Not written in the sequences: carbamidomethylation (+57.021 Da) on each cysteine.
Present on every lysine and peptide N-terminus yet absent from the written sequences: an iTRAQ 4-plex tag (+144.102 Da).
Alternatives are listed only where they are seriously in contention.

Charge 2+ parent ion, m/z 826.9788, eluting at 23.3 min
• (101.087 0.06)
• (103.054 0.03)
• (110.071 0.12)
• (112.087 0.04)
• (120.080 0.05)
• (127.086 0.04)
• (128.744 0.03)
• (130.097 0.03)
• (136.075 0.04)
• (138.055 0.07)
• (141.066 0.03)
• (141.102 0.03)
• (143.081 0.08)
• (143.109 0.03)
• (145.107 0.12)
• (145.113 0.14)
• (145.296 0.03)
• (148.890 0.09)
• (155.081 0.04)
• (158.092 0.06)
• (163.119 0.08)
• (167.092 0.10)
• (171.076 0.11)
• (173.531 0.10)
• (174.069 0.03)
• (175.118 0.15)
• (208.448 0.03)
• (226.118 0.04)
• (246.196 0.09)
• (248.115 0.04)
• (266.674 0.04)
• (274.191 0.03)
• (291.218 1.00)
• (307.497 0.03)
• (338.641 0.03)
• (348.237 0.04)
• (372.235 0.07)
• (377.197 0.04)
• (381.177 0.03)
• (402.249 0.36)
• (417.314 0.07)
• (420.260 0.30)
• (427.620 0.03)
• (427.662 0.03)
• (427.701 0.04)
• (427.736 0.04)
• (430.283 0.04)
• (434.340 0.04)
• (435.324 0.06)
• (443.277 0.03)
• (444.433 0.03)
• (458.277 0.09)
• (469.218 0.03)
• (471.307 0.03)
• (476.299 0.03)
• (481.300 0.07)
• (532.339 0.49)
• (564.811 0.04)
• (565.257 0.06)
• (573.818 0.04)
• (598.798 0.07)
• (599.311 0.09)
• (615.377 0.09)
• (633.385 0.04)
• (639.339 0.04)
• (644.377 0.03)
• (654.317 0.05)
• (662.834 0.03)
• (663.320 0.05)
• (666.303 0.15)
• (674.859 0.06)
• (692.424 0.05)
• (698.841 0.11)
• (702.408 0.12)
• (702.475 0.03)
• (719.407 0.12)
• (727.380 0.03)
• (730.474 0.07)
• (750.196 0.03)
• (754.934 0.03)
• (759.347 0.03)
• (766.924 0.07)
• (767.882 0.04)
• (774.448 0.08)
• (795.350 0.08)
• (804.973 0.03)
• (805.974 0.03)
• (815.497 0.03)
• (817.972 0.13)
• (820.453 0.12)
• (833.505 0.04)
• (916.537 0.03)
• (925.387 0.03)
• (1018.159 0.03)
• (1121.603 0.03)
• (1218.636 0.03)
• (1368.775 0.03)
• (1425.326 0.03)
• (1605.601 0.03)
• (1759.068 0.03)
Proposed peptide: KDTSITGELEK
Est. probability: 99%
Calculated mass: 1651.9358 Da; Intensity explained: 43%; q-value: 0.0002; Source protein: Myosin-11 (MYH11, P35749); Location: 206-216; Precursor neutral mass: 1651.943 Da
Ions assigned:
y1-NH3: 274.191
y1: 291.218
y2-H2O: 402.249
b1: 417.314
y2: 420.260
y7-H2O++: 458.277
b2: 532.339
b3-H2O: 615.377
b3: 633.385
y4-H2O: 644.377
b4-H2O: 702.408
y5: 719.407
b5-H2O: 815.497
precursor-H2O++: 817.972
y6: 820.453
b5: 833.505
b6-H2O: 916.537
y9: 1121.603
y10-H2O: 1218.636

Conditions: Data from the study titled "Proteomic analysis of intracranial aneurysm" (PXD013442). Taxonomy: Homo sapiens. Proteins were proteolysed with trypsin. The peptide ions were fragmented by HCD; the mass spectrometer was LTQ Orbitrap.